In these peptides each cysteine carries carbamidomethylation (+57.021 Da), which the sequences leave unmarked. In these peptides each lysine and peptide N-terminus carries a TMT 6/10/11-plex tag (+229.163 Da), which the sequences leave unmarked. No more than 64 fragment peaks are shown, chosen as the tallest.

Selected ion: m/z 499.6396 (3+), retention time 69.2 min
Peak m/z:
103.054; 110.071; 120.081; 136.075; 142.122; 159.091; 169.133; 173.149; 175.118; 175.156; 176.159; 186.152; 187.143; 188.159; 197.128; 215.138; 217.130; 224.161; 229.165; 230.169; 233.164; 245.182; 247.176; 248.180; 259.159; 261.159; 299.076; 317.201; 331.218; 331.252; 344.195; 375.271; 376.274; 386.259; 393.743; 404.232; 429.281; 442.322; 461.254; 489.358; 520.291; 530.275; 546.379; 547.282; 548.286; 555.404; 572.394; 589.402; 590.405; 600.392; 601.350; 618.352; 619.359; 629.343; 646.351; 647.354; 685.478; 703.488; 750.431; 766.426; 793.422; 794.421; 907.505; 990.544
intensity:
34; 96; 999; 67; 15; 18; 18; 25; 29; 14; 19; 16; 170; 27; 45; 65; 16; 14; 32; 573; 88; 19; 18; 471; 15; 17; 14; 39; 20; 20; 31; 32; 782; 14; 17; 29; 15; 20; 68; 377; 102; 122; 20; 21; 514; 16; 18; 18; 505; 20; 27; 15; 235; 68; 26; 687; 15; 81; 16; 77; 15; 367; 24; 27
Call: SSGSVFITLK
How sure: near certain
Modified residues: only the fixed ones | Formula: C63[13C]8H119N13[15N]2O19 | Precursor mass error: -3.1 ppm | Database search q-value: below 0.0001 | Protein match: Signal recognition particle 14 kDa protein (Srp14, P16254) | Protein's organism: Mus musculus | Precursor neutral mass: 1495.897 Da
Fragment assignments: 120.081 imm(F), 376.274 y1, 647.354 b5, 230.169 tag ion, 548.286 b4, 590.405 y3, 489.358 y2, 794.421 b6, 619.359 a5, 187.143 IT-CO internal, 530.275 b4-H2O, 520.291 a4, 233.164 FI-CO internal, 703.488 y4, 766.426 a6, 629.343 b5-H2O, 461.254 b3, 215.138 IT internal, 197.128 IT-H2O internal, 317.201 b1, 404.232 b2, 990.544 b8-H2O, 907.505 b7, 245.182 y2²⁺, 572.394 y3-H2O, 261.159 FI internal, 685.478 y4-H2O

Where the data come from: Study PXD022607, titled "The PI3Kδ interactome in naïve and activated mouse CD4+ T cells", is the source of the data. Species of origin: Mus musculus. The sample: material: CD4+ T cell blasts; extract: streptavidin affinity purification; mixed: p110δ-AviTag vs control pull-down, unstimulated vs TCR-stimulated. Proteins were cut into peptides with trypsin. Acquisition details: instrument Q Exactive Plus, fragmentation HCD.